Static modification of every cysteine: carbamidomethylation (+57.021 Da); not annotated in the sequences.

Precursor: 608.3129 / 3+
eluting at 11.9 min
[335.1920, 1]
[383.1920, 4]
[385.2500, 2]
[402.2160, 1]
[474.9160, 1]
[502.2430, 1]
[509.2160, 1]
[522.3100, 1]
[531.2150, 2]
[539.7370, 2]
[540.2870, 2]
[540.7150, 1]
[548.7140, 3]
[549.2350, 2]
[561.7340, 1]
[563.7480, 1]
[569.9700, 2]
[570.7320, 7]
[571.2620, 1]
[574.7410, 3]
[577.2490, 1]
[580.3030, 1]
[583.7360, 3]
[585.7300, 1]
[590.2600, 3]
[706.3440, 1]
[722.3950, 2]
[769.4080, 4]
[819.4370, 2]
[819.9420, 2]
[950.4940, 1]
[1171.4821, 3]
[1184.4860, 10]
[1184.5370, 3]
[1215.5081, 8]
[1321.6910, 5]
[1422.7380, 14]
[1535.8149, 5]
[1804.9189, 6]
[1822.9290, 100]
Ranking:
- N(deam)ATLTNEKEVEAHPIR - 75%
- anything else - 25%
Fragment matches:
383.1920: b4-H2O
385.2500: y3
502.2430: b5
522.3100: y4
569.9700: y15^3
722.3950: y6
950.4940: y8
1321.6910: y11
1422.7380: y12
1535.8149: y13
1822.9290: prec

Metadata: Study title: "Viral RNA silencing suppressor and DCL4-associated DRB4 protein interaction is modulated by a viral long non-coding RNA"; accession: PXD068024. Source species: Nicotiana benthamiana. Enzyme: trypsin.